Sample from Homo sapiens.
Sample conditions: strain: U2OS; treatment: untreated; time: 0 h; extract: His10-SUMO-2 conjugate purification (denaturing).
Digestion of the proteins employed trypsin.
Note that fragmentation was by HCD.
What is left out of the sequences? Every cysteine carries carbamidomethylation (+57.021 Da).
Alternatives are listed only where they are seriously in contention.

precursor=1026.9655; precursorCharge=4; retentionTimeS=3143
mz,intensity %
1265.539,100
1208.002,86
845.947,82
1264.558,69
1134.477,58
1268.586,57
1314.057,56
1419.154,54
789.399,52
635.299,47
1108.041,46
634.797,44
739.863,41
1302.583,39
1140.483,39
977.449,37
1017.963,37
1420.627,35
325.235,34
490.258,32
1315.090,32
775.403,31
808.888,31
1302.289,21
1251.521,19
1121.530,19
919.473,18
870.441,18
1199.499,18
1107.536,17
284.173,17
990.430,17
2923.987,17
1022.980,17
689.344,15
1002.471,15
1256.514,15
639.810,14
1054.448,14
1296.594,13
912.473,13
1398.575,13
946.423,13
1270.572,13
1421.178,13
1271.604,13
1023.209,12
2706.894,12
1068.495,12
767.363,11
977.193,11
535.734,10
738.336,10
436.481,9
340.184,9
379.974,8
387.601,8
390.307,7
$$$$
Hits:
1) TVYCNVHKHEPLVLFCESCDTLTCRDCQLNAHK | highly likely
Chemical formula: C172H270N52O55S5 | Theoretical neutral mass: 4103.8533 Da | Bonds covered: 11 of 32 | Organism: Homo sapiens | Order taken from the database: T1-K8, H9-E10, P11-L12, E17-S18, C19-D20, T21-D26, C27-A31, H32-K33
Ions assigned: 284.173 = y2; 870.441 = y7; 808.888 = y13^2; 946.423 = y15^2; 1054.448 = y17^2; 1134.477 = y18^2; 1208.002 = y19^2; 1264.558 = y20^2; 1314.057 = y21^2; 1419.154 = y23^2; 1002.471 = b8; 1268.586 = b10; 634.797 = b10^2; 739.863 = b12^2; 789.399 = b13^2; 845.947 = b14^2; 919.473 = b15^2; 1107.536 = b18^2; 1199.499 = y19-17^2; 1121.530 = b9-18; 635.299 = b10^2+i